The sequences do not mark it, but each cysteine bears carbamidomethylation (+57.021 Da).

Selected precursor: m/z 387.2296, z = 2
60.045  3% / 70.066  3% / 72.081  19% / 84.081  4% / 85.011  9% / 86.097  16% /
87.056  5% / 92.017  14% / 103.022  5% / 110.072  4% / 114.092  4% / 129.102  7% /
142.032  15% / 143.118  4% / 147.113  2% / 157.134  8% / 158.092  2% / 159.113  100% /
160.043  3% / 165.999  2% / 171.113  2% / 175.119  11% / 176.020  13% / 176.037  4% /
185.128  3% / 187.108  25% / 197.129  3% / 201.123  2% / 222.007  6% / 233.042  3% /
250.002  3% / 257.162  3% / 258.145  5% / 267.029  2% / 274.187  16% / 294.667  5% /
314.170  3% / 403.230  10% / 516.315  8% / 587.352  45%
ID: SVAIEVR (prob. 95%)
Molecular formula: C33H60N10O11
Backbone bonds with an ion: 5 of 6
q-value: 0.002
Measured neutral mass: 772.445 Da
Residues whose order the peaks leave open: S1-V2
Annotated peaks:
| m/z | ion |
|---|---|
| 60.045 | a1 |
| 72.081 | Imm-V |
| 86.097 | Imm-L/I |
| 143.118 | int(VA-CO) |
| 157.134 | int(AI-CO) |
| 158.092 | y1-NH3 |
| 159.113 | a2 |
| 171.113 | int(VA) |
| 175.119 | y1 |
| 185.128 | int(AI) |
| 187.108 | b2 |
| 257.162 | y2-NH3 |
| 258.145 | b3 |
| 274.187 | y2 |
| 314.170 | int(AIE) |
| 403.230 | y3 |
| 516.315 | y4 |
| 587.352 | y5 |

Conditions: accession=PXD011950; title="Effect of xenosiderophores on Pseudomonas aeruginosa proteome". Source organism: Pseudomonas aeruginosa PAO1. Conditions of this sample: strain: PAO1; material: cell lysate; medium: iron-starvation medium. For digestion, trypsin was used. Instrument: Q Exactive.